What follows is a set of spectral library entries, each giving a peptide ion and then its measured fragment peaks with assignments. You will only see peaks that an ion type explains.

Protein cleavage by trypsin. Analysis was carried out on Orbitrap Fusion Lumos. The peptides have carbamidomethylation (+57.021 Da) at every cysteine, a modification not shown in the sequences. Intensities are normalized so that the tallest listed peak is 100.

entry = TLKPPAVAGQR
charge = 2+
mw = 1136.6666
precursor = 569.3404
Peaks
175.119   3 y1 / 187.144   7 a2 / 215.139   3 b2 / 226.155   1 int KP / 242.186   1 int LK
431.236   2 y4 / 530.304   2 y5 / 601.340   3 y6 / 698.395   27 y7 / 778.421   3 y8-NH3
795.448   100 y8 / 923.542   9 y9
Confidence: 99%

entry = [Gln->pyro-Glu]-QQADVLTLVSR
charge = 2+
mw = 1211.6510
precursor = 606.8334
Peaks
175.119   7 y1 / 187.108   3 int VS / 212.103   7 a2 / 215.139   3 int LT / 240.098   44 b2
245.124   4 y2-NH3 / 262.151   17 y2 / 283.141   2 a3 / 286.140   2 int ADV / 311.135   22 b3
344.193   2 y3-NH3 / 361.220   17 y3 / 398.167   6 a4 / 409.136   4 b4-NH3 / 426.162   62 b4
474.304   21 y4 / 497.235   14 a5 / 525.231   17 b5 / 575.351   66 y5 / 638.316   2 b6
670.424   8 y6-H2O / 688.436   100 y6 / 721.351   5 b7-H2O / 739.363   3 b7 / 787.503   27 y7
902.526   26 y8 / 973.568   15 y9
Confidence: 99%

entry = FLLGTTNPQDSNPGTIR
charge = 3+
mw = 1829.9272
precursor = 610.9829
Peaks
175.119   22 y1 / 233.165   39 a2 / 261.159   24 b2 / 284.197   100 int LLG / 341.145   11 int PQD
446.272   11 y4 / 542.775   19 y10²⁺ / 543.324   98 y5 / 657.366   15 y6 / 744.400   40 y7
859.429   70 y8 / 970.464   14 y9-NH3 / 987.484   14 y9 / 1067.517   37 y10-NH3 / 1084.537   46 y10
Confidence: 99%

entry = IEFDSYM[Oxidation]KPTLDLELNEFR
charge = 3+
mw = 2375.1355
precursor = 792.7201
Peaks
175.119   4 y1 / 215.139   22 a2 / 243.134   15 b2 / 263.103   4 int FD / 276.138   6 int M[Oxidation]K
311.106   2 int YM[Oxidation] / 322.188   7 y2 / 332.125   3 int FDS-H2O / 350.135   4 int FDS / 427.219   3 int PTLD
565.274   7 y4 / 678.358   15 y5 / 807.402   15 y6 / 920.484   24 y7 / 1035.517   19 y8
1148.597   8 y9 / 1249.645   8 y10 / 1328.688   3 y11-H2O / 1329.681   4 y11-NH3 / 1346.696   100 y11
1474.790   13 y12 / 1557.835   5 y13-CH4SO
Confidence: 99%